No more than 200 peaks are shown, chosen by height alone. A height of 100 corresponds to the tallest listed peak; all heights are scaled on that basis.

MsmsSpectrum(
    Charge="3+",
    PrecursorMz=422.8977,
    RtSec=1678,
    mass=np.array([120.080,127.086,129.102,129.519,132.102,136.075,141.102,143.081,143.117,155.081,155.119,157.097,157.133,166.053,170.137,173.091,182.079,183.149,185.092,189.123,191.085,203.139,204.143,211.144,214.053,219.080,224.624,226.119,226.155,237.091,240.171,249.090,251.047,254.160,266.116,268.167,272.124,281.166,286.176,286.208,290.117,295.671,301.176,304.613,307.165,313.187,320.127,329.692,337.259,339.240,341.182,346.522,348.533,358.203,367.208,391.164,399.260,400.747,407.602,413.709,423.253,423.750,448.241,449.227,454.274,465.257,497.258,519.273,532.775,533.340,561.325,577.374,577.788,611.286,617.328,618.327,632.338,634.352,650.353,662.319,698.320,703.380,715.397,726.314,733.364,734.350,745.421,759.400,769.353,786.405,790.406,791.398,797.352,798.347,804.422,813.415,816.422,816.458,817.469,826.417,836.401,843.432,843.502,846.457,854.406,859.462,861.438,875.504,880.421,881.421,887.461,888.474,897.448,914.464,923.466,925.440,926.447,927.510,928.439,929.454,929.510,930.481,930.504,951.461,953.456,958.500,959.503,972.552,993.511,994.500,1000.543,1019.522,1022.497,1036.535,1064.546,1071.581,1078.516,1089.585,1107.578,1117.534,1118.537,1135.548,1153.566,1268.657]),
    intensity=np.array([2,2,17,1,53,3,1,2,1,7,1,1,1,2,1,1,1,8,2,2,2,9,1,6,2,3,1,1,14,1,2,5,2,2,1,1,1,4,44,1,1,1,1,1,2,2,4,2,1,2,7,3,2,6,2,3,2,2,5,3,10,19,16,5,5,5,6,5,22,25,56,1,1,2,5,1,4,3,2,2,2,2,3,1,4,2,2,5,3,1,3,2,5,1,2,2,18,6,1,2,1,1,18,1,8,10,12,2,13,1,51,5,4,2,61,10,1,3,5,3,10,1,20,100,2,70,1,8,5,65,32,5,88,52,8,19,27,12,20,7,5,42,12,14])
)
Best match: IPKDYKTM[Oxidation]AAL - 90%
Elemental formula: C57H95N13O17S; Calculated monoisotopic mass: 1265.6690 Da; Cleavages seen: 8 of 10; Source protein: cAMP-dependent protein kinase type I-alpha regulatory subunit (PRKAR1A, P10644); Protein positions: 118-128; Neutral mass: 1265.671 Da
Assignments: y1 (132.10); imm(Y) (136.08); a2 (183.15); y2 (203.14); y2+i (204.14); b2 (211.14); b3 (339.24); b8^2 (497.26); b9^2 (532.78); b5 (617.33); b5+i (618.33); y6-18 (632.34); y6 (650.35); b6 (745.42); y7 (813.42); y8 (928.44); b8-64 (929.51); b8 (993.51); b9-64 (1000.54); b9 (1064.55); b10-64 (1071.58)

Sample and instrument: Origin (species): Homo sapiens. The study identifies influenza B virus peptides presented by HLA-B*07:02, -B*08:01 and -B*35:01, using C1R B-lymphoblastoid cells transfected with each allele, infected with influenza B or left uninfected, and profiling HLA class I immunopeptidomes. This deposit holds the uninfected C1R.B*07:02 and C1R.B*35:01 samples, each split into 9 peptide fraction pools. These are peptides measured without any protease digest. Analysis was carried out on Q Exactive.